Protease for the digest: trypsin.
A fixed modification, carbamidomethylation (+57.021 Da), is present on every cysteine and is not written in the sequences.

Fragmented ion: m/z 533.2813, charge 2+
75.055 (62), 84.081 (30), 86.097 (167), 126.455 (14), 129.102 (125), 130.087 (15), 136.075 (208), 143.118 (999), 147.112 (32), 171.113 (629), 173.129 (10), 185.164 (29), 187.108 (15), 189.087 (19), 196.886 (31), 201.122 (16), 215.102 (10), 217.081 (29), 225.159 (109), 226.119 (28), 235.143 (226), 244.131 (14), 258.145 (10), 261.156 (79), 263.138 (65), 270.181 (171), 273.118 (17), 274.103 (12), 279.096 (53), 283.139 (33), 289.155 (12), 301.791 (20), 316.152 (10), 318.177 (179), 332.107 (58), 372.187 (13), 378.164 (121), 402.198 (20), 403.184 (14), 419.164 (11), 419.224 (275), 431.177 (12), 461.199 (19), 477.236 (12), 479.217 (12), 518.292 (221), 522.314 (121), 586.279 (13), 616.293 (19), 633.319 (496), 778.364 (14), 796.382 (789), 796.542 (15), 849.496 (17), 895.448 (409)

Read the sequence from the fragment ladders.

The uncharged mass of the precursor at m/z 533.2813 (2+) is 1064.548 Da.

y ladder as read from the C-terminus, with water plus a proton (19.018) as the base:
y1 147.112: +128.094 = K
y2 261.156: +114.044 = N
y3 318.177: +57.021 = G
y4 419.224: +101.047 = T
y5 518.292: +99.068 = V
y6 633.319: +115.027 = D
y7 796.382: +163.063 = Y
y8 895.448: +99.066 = V
Difference between MH+ and the last y ion: 170.11 = possibly A + V, or G + L/I (order not shown)

Start at 1.007 (a proton) and follow the b series from the N-terminus:
b2 171.113: +170.106 = possibly A + V, or G + L/I (order not shown)
b3 270.181: +99.068 = V

Result: (170.106 Da)VYDVTGNK, incomplete where a mass is shown.

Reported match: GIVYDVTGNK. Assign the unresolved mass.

GI accounts for the 170.106 gap (calc. 170.106).
The whole peptide comes to 1064.550 Da, against 1064.548 measured.

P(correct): 0.99
Identified fragments:
y(1)	147.11
y(2)	261.16
y(3)	318.18
y(4)	419.22
y(5)	518.29
y(6)	633.32
y(7)	796.38
y(8)	895.45
b(2)	171.11
b(3)	270.18
y(1)-H2O	129.10
y(1)-NH3	130.09
y(2)-NH3	244.13
y(4)-NH3	402.20
y(6)-NH3	616.29
y(7)-H2O	778.36
a(2)	143.12
int. VT-CO	173.13
int. DV-CO	187.11
int. VT	201.12
int. DV	215.10
int. VY-CO	235.14
int. VTG	258.15
int. VY	263.14
int. TGN	273.12
int. YD	279.10
int. DVT	316.15
int. VTGN	372.19
int. VYD	378.16
int. VYDV	477.24
Imm-K-NH3	84.08
Imm-L/I	86.10
Imm-Y	136.08
Another precursor seems to contribute: SEDVIPHLR, 2+, precursor 533.29. Ions: b(2) 217.08, b(3) 332.11, b(4) 431.18, y(4) 522.31, y(7) 849.50